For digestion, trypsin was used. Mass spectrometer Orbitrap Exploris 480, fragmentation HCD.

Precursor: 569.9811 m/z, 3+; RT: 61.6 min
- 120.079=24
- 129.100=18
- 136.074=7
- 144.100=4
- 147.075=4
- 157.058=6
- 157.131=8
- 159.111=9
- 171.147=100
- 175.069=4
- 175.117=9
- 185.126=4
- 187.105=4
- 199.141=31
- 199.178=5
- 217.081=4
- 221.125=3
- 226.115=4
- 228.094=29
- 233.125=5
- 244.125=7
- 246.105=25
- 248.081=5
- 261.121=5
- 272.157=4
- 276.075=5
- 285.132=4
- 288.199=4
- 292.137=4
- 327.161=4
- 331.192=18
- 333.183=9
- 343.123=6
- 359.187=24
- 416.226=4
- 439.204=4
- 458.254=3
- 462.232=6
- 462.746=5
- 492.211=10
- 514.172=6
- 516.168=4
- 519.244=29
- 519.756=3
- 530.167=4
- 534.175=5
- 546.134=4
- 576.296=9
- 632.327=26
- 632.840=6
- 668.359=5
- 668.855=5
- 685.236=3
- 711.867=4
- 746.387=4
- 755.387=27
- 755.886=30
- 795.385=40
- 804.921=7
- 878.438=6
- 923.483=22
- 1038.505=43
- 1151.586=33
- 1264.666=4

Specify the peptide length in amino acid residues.
Number of residues: 16.

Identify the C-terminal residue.
R = arginine.

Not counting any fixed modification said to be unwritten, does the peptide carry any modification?
No reportable modification.

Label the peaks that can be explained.
Imm-Y = 136.074, SS-CO internal = 147.075, SS-H2O internal = 157.058, AI-CO internal = 157.131, VS-CO internal = 159.111, a(2) = 171.147, SS internal = 175.069, y(1) = 175.117, AI internal = 185.126, VS internal = 187.105, b(2) = 199.141, ES internal = 217.081, SSA-H2O internal = 228.094, DK internal = 244.125, SSA internal = 246.105, SAI internal = 272.157, y(3) = 333.183, SSAI internal = 359.187, y(5) = 519.244, y(9)++ = 519.756, y(10)++ = 576.296, y(6) = 632.327, y(11)++ = 632.840, y(12)++ = 668.359, y(12)++ 13C = 668.855, y(13)++ = 711.867, y(14)-H2O++ = 746.387, y(14)++ = 755.387, y(14)++ 13C = 755.886, y(7) = 795.385, y(15)++ = 804.921, y(8) = 923.483, y(9) = 1038.505, y(10) = 1151.586, y(11) = 1264.666

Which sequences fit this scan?
VVSSAIIDKYIGESAR (99%)

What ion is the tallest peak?
Assignment for m/z 171.147: a(2), i.e. the first 2 residues (VV), charge 1+, minus CO.

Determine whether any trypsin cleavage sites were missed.
n = 1; after K9.

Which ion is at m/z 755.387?
What appears at m/z 755.387 is y(14)++, namely the last 14 residues (SSAIIDKYIGESAR), charge 2+.

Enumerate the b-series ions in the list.
b2.